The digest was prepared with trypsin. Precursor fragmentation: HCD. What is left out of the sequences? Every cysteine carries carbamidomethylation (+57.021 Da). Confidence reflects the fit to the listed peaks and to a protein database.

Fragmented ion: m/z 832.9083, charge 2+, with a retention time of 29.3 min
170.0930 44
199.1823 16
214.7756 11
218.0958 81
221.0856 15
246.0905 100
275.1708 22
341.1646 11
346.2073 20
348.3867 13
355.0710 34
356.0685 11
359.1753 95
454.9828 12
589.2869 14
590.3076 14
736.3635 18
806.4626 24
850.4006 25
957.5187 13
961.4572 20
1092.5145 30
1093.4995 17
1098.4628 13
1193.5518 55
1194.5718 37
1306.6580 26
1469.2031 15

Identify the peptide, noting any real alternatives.
1. NMLLTNQNFNEAGAK: secure, 99%

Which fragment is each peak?
y3 +GAK at 275.1708, y4 +A at 346.2073, y6 +NE at 589.2869, y7 +F at 736.3635, y8 +N at 850.4006, y10 +NQ at 1092.5145, y11 +T at 1193.5518, y12 +L at 1306.6580, b2 +NM at 246.0905, b3 +L at 359.1753, b3-18 at 341.1646, a2 at 218.0958